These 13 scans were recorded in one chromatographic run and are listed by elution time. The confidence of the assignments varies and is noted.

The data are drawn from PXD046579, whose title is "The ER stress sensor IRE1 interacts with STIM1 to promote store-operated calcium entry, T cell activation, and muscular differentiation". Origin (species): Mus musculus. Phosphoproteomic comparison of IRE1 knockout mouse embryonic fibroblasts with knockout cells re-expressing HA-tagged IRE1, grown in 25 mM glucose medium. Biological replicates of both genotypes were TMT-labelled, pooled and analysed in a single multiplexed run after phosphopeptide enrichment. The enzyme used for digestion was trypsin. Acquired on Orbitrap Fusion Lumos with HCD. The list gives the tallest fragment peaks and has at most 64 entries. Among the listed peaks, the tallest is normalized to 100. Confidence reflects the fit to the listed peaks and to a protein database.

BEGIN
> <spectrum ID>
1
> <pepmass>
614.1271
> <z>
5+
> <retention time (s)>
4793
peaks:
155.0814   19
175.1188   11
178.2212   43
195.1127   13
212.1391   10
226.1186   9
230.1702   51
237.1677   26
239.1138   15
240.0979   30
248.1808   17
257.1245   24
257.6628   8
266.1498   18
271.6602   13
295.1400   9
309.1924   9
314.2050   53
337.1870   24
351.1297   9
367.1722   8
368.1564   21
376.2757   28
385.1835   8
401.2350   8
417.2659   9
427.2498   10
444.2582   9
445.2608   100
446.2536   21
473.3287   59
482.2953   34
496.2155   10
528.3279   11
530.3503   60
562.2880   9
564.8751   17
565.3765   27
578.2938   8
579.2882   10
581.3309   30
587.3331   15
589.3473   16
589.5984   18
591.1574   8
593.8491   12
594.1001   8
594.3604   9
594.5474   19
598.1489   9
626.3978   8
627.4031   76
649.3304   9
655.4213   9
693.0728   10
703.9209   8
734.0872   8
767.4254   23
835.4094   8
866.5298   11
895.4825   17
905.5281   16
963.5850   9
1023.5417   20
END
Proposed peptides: {"(tmt)-GGTPPQQQQQQQQQPGASPPAAPGPK(tmt)": 0.90}
Modifications: a TMT 6/10/11-plex tag on the N-terminus and a TMT 6/10/11-plex tag on K26
Explained intensity: 59%
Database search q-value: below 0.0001
Order not fixed by the main ion series: G1-T3, P4-Q6, Q9-S18, P20-A22
Annotated peaks: b3 445.2608; y4 627.4031; y3 530.3503; y2 473.3287; y4^2 314.2050; cleaved tag 230.1702; y8^2 482.2953; y11-NH3^2 581.3309; y1 376.2757; y2^2 237.1677; int(PPAA) 337.1870; int(QQ) 257.1245; b6 767.4254; b8 1023.5417; int(PG) 155.0814; int(PPA) 266.1498; b7 895.4825; int(PP) 195.1127; y7 866.5298; int(PPQQQ) 579.2882; b3-H2O 427.2498; int(PQ) 226.1186; y8 963.5850; a3 417.2659; int(QQQ) 385.1835

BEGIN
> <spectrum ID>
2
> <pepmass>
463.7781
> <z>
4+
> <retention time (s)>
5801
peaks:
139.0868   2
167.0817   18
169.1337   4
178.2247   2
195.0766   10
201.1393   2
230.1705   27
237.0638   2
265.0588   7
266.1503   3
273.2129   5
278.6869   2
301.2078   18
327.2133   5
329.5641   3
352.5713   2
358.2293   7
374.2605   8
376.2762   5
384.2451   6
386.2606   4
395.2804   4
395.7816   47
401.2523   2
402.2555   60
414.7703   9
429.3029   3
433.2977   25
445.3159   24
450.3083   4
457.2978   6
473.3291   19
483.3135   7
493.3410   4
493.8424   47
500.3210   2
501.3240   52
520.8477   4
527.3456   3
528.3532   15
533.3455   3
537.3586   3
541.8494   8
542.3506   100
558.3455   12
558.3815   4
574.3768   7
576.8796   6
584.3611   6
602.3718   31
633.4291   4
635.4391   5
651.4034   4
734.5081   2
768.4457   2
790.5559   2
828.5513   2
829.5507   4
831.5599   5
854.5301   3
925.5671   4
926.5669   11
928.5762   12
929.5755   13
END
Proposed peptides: {"(tmt)-ATVTPS(ph)PVK(tmt)GK(tmt)": 0.99}
Modifications: a TMT 6/10/11-plex tag on the N-terminus, phosphorylation on S6, a TMT 6/10/11-plex tag on K9 and a TMT 6/10/11-plex tag on K11
Explained intensity: 59%
Order not fixed by the main ion series: P5-S6
Annotated peaks: b2 402.2555; b3 501.3240; y3^2 395.7816; y5^2 493.8424; b4 602.3718; cleaved tag 230.1705; y2 433.2977; y4^2 445.3159; a3 473.3291; b1 301.2078; y6-H3PO4^2 528.3532; a2 374.2605; b3-H2O 483.3135; int(PS(ph)) 265.0588; a4 574.3768; y7-H3PO4^2 576.8796; b2-H2O 384.2451; b4-H2O 584.3611; a1 273.2129; y1 376.2762; y5^3 329.5641; int(PS(ph)-CO) 237.0638; b6-H3PO4 768.4457; y3 790.5559

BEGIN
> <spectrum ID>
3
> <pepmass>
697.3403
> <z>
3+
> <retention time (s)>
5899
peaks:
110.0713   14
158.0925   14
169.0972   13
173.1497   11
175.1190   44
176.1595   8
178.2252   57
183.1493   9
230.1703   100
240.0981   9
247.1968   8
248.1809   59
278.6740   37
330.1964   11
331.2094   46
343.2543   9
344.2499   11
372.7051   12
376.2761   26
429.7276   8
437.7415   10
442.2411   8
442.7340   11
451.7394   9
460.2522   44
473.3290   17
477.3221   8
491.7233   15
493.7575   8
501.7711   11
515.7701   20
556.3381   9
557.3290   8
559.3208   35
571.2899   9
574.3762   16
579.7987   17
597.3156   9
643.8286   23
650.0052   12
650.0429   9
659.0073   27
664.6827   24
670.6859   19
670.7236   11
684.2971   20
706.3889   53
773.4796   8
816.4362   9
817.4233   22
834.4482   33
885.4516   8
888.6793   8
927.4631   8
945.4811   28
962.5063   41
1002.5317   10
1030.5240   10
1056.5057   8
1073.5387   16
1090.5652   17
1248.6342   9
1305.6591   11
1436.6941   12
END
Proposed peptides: {"(tmt)-RTS(ph)MGGTQQQFVEGVR": 0.85, "(tmt)-RT(ph)SMGGTQQQFVEGVR": 0.10}
The doubt is over which residue is modified.
Modifications: a TMT 6/10/11-plex tag on the N-terminus and phosphorylation on S3
Explained intensity: 60%
Order not fixed by the main ion series: R1-S3, G6-T7, G14-V15
Annotated peaks (first sequence): cleaved tag 230.1703; y6 706.3889; y3 331.2094; y1 175.1190; y4 460.2522; y8 962.5063; b3-H3PO4^2 278.6740; y5 559.3208; y7 834.4482; y8-NH3 945.4811; precursor-H3PO4^3 664.6827; b10-H3PO4^2 643.8286; y7-NH3 817.4233; b8-H3PO4^2 515.7701; b10-NH3^2 684.2971; y9 1090.5652; b9-H3PO4^2 579.7987; y9-NH3 1073.5387; b7-H2O^2 491.7233; y1-NH3 158.0925; y13 1436.6941; b5-H3PO4^2 372.7051; y12 1305.6591; b8-H3PO4 1030.5240; b3-H3PO4 556.3381; y7-H2O 816.4362; b7-H3PO4^2 451.7394; y11 1248.6342; y4-H2O 442.2411

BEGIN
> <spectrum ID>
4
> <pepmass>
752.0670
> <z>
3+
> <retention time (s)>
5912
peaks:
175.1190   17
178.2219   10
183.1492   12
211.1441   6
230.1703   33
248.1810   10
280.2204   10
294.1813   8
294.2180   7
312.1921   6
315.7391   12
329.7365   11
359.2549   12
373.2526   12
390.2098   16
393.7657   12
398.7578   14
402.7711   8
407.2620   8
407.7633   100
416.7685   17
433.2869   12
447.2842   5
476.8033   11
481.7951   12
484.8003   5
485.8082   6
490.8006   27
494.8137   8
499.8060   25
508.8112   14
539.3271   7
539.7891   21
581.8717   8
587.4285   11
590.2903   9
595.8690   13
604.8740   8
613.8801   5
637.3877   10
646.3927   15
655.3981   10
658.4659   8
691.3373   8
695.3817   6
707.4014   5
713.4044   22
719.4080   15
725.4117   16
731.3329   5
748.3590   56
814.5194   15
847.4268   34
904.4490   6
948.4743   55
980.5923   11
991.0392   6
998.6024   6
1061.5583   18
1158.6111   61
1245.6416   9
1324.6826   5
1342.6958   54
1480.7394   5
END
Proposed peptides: {"(tmt)-K(tmt)ASS(ph)PSPLTVGTAESQR": 0.98}
Modifications: a TMT 6/10/11-plex tag on the N-terminus, a TMT 6/10/11-plex tag on K1 and phosphorylation on S4
Explained intensity: 66%
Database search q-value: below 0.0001
Order not fixed by the main ion series: A13-E14, S15-Q16
Annotated peaks: b4-H3PO4^2 407.7633; y11 1158.6111; y7 748.3590; y9 948.4743; y13 1342.6958; y8 847.4268; cleaved tag 230.1703; b6-H3PO4^2 499.8060; b6-H2O^2 539.7891; y10 1061.5583; y1 175.1190; y3 390.2098; precursor-H3PO4^3 719.4080; b4-H3PO4 814.5194; int(PL-CO) 183.1492; b3^2 373.2526; b1 587.4285; b2^2 329.7365; b9-H3PO4^2 655.3981; y12 1245.6416; y5 590.2903; b8-H3PO4^2 604.8740; int(PLT-H2O) 294.1813; b2 658.4659; y6 691.3373; b1^2 294.2180; int(PL) 211.1441; b9-H2O^2 695.3817; int(PLT) 312.1921; b6-H3PO4 998.6024; y13-H2O 1324.6826; y7-NH3 731.3329

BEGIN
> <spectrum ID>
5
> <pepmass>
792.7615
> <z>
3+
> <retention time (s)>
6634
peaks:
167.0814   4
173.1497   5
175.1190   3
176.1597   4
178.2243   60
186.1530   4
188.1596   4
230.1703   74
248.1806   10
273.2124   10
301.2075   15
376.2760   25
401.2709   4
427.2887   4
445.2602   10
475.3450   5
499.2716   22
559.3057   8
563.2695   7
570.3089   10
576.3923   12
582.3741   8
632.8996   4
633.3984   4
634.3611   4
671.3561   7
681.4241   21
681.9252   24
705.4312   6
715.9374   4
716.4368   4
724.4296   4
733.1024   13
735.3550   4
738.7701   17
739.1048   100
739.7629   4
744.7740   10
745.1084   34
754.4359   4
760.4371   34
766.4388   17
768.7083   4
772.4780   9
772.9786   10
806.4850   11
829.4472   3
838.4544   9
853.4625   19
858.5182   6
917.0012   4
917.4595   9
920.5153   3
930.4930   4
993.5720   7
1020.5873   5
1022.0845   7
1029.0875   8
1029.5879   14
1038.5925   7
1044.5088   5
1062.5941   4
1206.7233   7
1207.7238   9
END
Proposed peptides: {"(tmt)-AM(ox)DATLS(ph)PTK(tmt)TETVK(tmt)": 0.99}
Modifications: a TMT 6/10/11-plex tag on the N-terminus, oxidation on M2, phosphorylation on S7, a TMT 6/10/11-plex tag on K10 and a TMT 6/10/11-plex tag on K15
Explained intensity: 39%
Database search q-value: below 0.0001
Order not fixed by the main ion series: M2-D3, A4-T5, L6-S7
Annotated peaks: cleaved tag 230.1703; y1 376.2760; y8^2 M+1 681.9252; b3-CH4SO 499.2716; y8^2 681.4241; b1 301.2075; y3 576.3923; y5 806.4850; a1 273.2124; y10-H3PO4^2 M+1 772.9786; b4-CH4SO 570.3089; y10-H3PO4^2 772.4780; b7-H3PO4 917.4595; y6^2 582.3741; b5-CH4SO 671.3561; b3 563.2695; y12-H3PO4^2 858.5182; y4 705.4312; y2 475.3450; y7^2 M+1 633.3984; y9-H3PO4^2 M+1 716.4368; b5 735.3550; y7^2 632.8996; y9-H3PO4^2 715.9374

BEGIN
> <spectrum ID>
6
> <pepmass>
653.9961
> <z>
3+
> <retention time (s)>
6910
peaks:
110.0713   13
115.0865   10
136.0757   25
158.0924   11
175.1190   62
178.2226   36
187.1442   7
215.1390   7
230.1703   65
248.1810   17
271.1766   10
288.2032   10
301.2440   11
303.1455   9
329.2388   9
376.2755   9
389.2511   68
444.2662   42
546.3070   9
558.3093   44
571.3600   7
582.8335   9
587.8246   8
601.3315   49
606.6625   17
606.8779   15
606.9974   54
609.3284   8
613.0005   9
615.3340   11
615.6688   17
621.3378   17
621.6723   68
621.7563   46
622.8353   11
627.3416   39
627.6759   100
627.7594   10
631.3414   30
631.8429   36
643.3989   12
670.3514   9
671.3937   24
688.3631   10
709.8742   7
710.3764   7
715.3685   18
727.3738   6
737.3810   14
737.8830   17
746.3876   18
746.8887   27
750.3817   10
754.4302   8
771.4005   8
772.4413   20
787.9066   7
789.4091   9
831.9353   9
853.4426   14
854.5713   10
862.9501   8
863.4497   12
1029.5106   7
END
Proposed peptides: {"(tmt)-VDNLTYRT(ph)SPDTLR": 0.50, "(tmt)-VDNLTYRTS(ph)PDTLR": 0.45}
The doubt is over which residue is modified.
Annotated peaks (first sequence): y3 389.2511; cleaved tag 230.1703; y1 175.1190; y5 601.3315; b3 558.3093; b2 444.2662; b9-H3PO4^2 M+1 631.8429; b9-H3PO4^2 631.3414; Imm-Y 136.0757; b4 671.3937; b5 772.4413; precursor-H3PO4^3 621.3378; b11-H3PO4^2 M+1 737.8830; b11-H3PO4^2 737.3810; a4 643.3989; y1-NH3 158.0924; a1 301.2440; y2 288.2032; y6 688.3631; y2-NH3 271.1766; b7^2 546.3070; y6-H2O 670.3514; b1 329.2388; b5-H2O 754.4302; y7-H3PO4 771.4005; b8-H3PO4^2 587.8246; b12-H3PO4^2 787.9066; y12-H3PO4^2 M+1 710.3764; y12-H3PO4^2 709.8742

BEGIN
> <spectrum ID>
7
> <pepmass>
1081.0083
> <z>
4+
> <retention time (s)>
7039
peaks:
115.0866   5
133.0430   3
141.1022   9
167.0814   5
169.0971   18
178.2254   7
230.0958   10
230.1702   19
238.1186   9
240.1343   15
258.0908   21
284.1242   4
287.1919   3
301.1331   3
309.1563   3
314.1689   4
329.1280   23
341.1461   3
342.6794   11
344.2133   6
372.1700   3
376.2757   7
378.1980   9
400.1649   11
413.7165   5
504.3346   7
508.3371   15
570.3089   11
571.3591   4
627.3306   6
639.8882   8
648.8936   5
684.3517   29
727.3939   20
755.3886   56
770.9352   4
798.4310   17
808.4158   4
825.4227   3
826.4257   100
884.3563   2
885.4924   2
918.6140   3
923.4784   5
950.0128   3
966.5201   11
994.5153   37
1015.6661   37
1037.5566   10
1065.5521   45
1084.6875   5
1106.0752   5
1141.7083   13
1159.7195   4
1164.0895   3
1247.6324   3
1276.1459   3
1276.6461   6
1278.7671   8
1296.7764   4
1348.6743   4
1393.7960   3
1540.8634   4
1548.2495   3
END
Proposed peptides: {"(tmt)-GGPEGGAAPAAPC(cam)AAGSGPADTEM(ox)EEVFDHGS(ph)PGK(tmt)QK(tmt)": 0.99}
Modifications: a TMT 6/10/11-plex tag on the N-terminus, carbamidomethylation on C13, oxidation on M24, phosphorylation on S32, a TMT 6/10/11-plex tag on K35 and a TMT 6/10/11-plex tag on K37
Explained intensity: 84%
Order not fixed by the main ion series: P3-E4, P12-S32, G34-K35
Annotated peaks: b8 826.4257; b7 755.3886; b11 1065.5521; y5 1015.6661; b10 994.5153; b6 684.3517; int(APC(cam)) 329.1280; int(PC(cam)) 258.0908; a7 727.3939; cleaved tag 230.1702; int(AP) 169.0971; a8 798.4310; int(AAP) 240.1343; y5^2 508.3371; y7-H3PO4 1141.7083; int(FDH) 400.1649; b4 570.3089; a10 966.5201; int(PC(cam)-CO) 230.0958; a11 1037.5566; int(AP-CO) 141.1022; y8-H3PO4^2 639.8882; y8-H3PO4 1278.7671; y1 376.2757; y2 504.3346; b2 344.2133; b5 627.3306; b9 923.4784; y6-H3PO4 1084.6875; y10-H3PO4 1540.8634; y10-H3PO4^2 770.9352; int(GPE) 284.1242; y7-H3PO4^2 571.3591; b8-H2O 808.4158; y4 918.6140; b1 287.1919; y9-H3PO4 1393.7960; int(GPEG) 341.1461; Imm-C(cam) 133.0430

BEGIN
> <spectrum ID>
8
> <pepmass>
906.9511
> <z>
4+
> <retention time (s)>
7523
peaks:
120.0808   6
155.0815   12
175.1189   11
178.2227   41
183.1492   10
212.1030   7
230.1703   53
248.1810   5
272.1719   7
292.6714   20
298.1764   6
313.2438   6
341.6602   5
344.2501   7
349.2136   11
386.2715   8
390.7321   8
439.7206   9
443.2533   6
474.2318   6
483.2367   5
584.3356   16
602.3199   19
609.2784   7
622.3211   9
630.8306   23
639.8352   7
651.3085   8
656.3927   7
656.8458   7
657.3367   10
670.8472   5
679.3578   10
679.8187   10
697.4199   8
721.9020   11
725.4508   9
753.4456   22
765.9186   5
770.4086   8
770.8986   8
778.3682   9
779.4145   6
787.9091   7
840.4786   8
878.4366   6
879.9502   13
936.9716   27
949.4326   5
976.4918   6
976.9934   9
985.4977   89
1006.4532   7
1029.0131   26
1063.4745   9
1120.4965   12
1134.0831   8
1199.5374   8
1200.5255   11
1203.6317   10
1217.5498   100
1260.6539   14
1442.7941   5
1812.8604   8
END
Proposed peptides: {"(tmt)-RES(ph)LTSFGNGPLSPGGPSK(tmt)PGGGGGGPGSSSTSR": 0.99}
Modifications: a TMT 6/10/11-plex tag on the N-terminus, phosphorylation on S3 and a TMT 6/10/11-plex tag on K19
Explained intensity: 78%
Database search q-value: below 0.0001
Order not fixed by the main ion series: E2-S3, L4-N9, P11-L12, P17-S18, P27-S33
Annotated peaks: y15 1217.5498; y21^2 985.4977; cleaved tag 230.1703; y20^2 936.9716; y22^2 1029.0131; b10-H3PO4^2 630.8306; int(PGGPSK(tmt)) 753.4456; b3-H3PO4^2 292.6714; b9-H3PO4^2 602.3199; b3-H3PO4 584.3356; b10-H3PO4 1260.6539; y18^2 879.9502; int(GP) 155.0815; y14 1120.4965; y15-NH3 1200.5255; y1 175.1189; b4-H3PO4^2 349.2136; b10^2 679.8187; y21^3 657.3367; b11-H3PO4^2 679.3578; b9-H3PO4 1203.6317; y21-H2O^2 M+1 976.9934; b5-H2O^2 439.7206; y13 1063.4745; y8 778.3682; y24^2 1134.0831; y15-H2O 1199.5374; b9^2 651.3085; b4-H3PO4 697.4199; b1 386.2715; y16^2 787.9091; int(PGG) 212.1030; y15^2 609.2784; y12 1006.4532; b13-H3PO4^2 779.4145; y21-H2O^2 976.4918; int(PLS) 298.1764; Imm-F 120.0808; b6-H3PO4^2 443.2533; b5-H2O 878.4366; b6-H2O^2 483.2367; b3^2 341.6602; y11 949.4326

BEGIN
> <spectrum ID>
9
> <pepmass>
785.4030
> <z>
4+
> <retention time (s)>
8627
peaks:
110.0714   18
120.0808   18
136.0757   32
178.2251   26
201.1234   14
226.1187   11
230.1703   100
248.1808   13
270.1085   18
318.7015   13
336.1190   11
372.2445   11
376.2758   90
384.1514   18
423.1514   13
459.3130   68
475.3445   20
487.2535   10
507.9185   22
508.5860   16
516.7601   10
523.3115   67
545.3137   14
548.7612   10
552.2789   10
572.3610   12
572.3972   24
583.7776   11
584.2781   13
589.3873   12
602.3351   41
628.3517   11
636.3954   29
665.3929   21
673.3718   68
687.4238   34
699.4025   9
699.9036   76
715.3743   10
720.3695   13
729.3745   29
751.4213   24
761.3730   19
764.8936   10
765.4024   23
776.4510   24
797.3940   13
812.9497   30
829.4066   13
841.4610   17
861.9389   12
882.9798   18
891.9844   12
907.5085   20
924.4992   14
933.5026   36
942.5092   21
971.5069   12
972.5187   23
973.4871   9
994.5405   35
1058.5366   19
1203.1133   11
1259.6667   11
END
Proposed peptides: {"(tmt)-AATEALGEK(tmt)S(ph)PEGTTVSGYDIM(ox)K(tmt)": 0.99}
Modifications: a TMT 6/10/11-plex tag on the N-terminus, a TMT 6/10/11-plex tag on K9, phosphorylation on S10, oxidation on M22 and a TMT 6/10/11-plex tag on K23
Explained intensity: 64%
Order not fixed by the main ion series: A1-A2, T3-E4, L6-E8, S10-E12, G13-V16, G18-Y19
Annotated peaks: cleaved tag 230.1703; y1 376.2758; b10-H3PO4^2 699.9036; b5 673.3718; y2-CH4SO 459.3130; y2 523.3115; b4 602.3351; y7-CH4SO 994.5405; y4-CH4SO 687.4238; Imm-Y 136.0757; b12-H3PO4^2 812.9497; y3 636.3954; y4 751.4213; y3-CH4SO 572.3972; b8 972.5187; b15-H3PO4^2 942.5092; b9^2 665.3929; y6-CH4SO 907.5085; y7 1058.5366; b13-H3PO4^2 841.4610; int(TV) 201.1234; y3^2 318.7015; int(SGYD) 423.1514; b12^2 861.9389; b14-H3PO4^2 891.9844; y6 971.5069; b20-H3PO4^2 1203.1133; int(GYD) 336.1190; b2 372.2445; b21-H3PO4^2 1259.6667

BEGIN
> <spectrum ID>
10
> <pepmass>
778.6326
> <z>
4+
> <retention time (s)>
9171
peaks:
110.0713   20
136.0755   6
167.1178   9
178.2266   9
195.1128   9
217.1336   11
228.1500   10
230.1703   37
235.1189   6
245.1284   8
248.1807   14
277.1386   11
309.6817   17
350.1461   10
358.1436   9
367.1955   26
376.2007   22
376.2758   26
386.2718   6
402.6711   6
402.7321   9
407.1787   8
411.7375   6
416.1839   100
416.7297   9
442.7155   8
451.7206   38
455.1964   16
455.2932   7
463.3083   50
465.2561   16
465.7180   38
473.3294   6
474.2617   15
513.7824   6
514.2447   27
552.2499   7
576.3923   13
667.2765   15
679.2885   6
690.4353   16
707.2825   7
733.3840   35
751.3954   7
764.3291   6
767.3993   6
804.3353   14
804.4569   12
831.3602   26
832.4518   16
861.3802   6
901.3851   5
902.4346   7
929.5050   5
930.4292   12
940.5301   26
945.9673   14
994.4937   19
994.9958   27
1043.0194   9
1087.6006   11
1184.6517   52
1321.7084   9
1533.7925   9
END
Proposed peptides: {"(tmt)-RS(ph)YDVPPPPMEPDHPFYSNISK(tmt)": 0.99}
Modifications: a TMT 6/10/11-plex tag on the N-terminus, phosphorylation on S2 and a TMT 6/10/11-plex tag on K22
Explained intensity: 82%
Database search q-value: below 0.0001
Order not fixed by the main ion series: Y3-D4, P9-E11, P12-D13, Y17-S18
Annotated peaks: b4^2 416.1839; y8 1184.6517; y2 463.3083; b5^2 465.7180; cleaved tag 230.1703; b4-H3PO4 733.3840; b6^2 514.2447; y15^2 M+1 994.9958; b4-H3PO4^2 367.1955; y6 940.5301; b4 831.3602; y1 376.2758; Imm-H 110.0713; y15^2 994.4937; b3-H3PO4^2 309.6817; y4 690.4353; b5-H3PO4 832.4518; int(PPME) 455.1964; b6-H3PO4^2 465.2561; int(PPMEPD) 667.2765; y14^2 945.9673; y3 576.3923; b5 930.4292; y7 1087.6006; int(PF-CO) 217.1336; b2^2 277.1386; int(PDH) 350.1461; b2-H3PO4^2 228.1500; y9 1321.7084; y11 1533.7925; b5-H3PO4^2 416.7297; int(PME) 358.1436; int(PP-CO) 167.1178; int(PP) 195.1128; y16^2 1043.0194; b4-H2O^2 407.1787; int(PF) 245.1284; int(PMEPDH) 707.2825; a5 902.4346; int(PPPME) 552.2499; b2-H3PO4 455.2932; Imm-Y 136.0755; y11^2 767.3993; b7-H3PO4^2 513.7824; b1 386.2718; int(HP) 235.1189; b6-H3PO4 929.5050

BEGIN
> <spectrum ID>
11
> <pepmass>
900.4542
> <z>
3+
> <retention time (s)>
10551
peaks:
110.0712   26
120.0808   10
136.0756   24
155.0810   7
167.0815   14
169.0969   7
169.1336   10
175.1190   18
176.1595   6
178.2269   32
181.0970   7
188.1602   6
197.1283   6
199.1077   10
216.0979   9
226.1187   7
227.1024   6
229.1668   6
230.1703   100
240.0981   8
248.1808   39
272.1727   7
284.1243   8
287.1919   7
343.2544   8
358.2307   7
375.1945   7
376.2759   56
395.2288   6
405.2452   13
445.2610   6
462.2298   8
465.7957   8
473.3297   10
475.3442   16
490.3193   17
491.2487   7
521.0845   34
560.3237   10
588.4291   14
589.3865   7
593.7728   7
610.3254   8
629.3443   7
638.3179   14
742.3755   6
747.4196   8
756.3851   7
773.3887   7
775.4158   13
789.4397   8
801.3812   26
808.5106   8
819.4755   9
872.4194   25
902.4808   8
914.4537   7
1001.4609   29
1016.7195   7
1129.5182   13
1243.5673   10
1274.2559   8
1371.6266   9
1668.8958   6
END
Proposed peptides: {"(tmt)-TC(cam)FYAEQGGQIYDEGYLVK(tmt)": 0.99}
Modifications: a TMT 6/10/11-plex tag on the N-terminus, carbamidomethylation on C2 and a TMT 6/10/11-plex tag on K19
Explained intensity: 43%
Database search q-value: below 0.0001
Order not fixed by the main ion series: T1-C2, I11-E14, G15-Y16
Annotated peaks: cleaved tag 230.1703; y1 376.2759; b6 1001.4609; b4 801.3812; b5 872.4194; Imm-Y 136.0756; y2 475.3442; y3 588.4291; b3 638.3179; b7 1129.5182; Imm-F 120.0808; b9 1243.5673; b10 1371.6266; a3 610.3254; y5 808.5106; b2 491.2487; a4 773.3887

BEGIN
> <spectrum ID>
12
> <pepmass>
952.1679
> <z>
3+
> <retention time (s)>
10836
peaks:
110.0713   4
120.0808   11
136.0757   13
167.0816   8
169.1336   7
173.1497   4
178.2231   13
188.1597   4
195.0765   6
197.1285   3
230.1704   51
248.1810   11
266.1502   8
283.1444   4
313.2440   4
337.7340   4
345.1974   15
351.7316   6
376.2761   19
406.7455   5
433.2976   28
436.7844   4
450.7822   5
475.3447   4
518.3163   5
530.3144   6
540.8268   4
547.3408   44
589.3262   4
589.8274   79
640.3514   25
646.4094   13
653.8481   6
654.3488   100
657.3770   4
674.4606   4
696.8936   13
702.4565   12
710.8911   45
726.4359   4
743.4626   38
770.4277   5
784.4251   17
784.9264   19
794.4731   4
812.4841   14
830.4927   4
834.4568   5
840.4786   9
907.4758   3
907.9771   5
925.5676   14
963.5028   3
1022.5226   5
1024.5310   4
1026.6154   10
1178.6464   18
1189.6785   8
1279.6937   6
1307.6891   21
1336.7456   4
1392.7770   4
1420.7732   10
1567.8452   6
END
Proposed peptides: {"(tmt)-DK(tmt)PTYDEIFYTLS(ph)PVNGK(tmt)": 0.95, "(tmt)-DK(tmt)PTYDEIFYT(ph)LSPVNGK(tmt)": 0.05}
The doubt is over which residue is modified.
Modifications: a TMT 6/10/11-plex tag on the N-terminus, a TMT 6/10/11-plex tag on K2, phosphorylation on S13 and a TMT 6/10/11-plex tag on K18
Explained intensity: 79%
Order not fixed by the main ion series: P3-T4, Y5-D6, Y10-S13
Annotated peaks (first sequence): b7^2 654.3488; b6^2 589.8274; cleaved tag 230.1704; b8^2 710.8911; y3 547.3408; y5 743.4626; y2 433.2976; b7 1307.6891; b9^2 M+1 784.9264; y1 376.2761; b6 1178.6464; b9^2 784.4251; b1 345.1974; y6-H3PO4 812.4841; y7-H3PO4 925.5676; y4 646.4094; Imm-Y 136.0757; b2 702.4565; Imm-F 120.0808; y8-H3PO4 1026.6154; b8 1420.7732; y9-H3PO4 1189.6785; int(PV-CO) 169.1336; a7 1279.6937; y3-NH3 530.3144; b2^2 351.7316; b9 1567.8452; y6-H3PO4^2 406.7455; b11-H2O^2 M+1 907.9771; b4^2 450.7822; a8 1392.7770; a2 674.4606; y10-H3PO4 1336.7456; y5-NH3 726.4359; int(PV) 197.1285; b11-H2O^2 907.4758

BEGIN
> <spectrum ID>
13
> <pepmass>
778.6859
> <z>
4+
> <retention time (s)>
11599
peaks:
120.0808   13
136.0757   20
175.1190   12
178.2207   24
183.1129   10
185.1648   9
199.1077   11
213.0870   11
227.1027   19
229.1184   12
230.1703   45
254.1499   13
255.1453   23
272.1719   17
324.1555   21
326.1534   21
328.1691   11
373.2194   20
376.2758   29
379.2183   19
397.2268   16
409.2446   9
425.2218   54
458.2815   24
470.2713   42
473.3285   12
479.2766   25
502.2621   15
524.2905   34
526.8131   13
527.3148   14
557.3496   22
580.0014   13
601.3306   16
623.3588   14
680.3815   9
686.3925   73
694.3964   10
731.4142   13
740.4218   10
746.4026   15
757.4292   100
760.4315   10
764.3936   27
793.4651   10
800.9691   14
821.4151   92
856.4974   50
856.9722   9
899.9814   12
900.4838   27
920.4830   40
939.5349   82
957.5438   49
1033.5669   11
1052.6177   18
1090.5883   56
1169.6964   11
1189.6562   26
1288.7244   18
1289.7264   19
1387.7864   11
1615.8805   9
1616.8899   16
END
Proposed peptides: {"(tmt)-EVVEAVTIVETPPMVVVGIVGYVETPR": 0.99}
Modifications: a TMT 6/10/11-plex tag on the N-terminus
Explained intensity: 72%
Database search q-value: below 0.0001
Order not fixed by the main ion series: E1-V2, I8-V9, E10-T11, P13-M14
Annotated peaks: b5 757.4292; y7 821.4151; b7-H2O 939.5349; b4 686.3925; y10 1090.5883; int(PPMV) 425.2218; b6 856.4974; b7 957.5438; cleaved tag 230.1703; y8 920.4830; int(PPMVV) 524.2905; y6 764.3936; y11 1189.6562; b2 458.2815; y2-NH3 255.1453; b3 557.3496; int(PPM) 326.1534; Imm-Y 136.0757; y3 373.2194; y12 M+1 1289.7264; y12 1288.7244; b8-H2O 1052.6177; y2 272.1719; y5 601.3306; y15 M+1 1616.8899; y4 502.2621; int(PPMVVV) 623.3588; int(VE) 229.1184; y1 175.1190; int(TP) 199.1077; y9 1033.5669; y13 1387.7864; int(PMV) 328.1691; b9 1169.6964; y13^2 694.3964; y16^2 856.9722; y15 1615.8805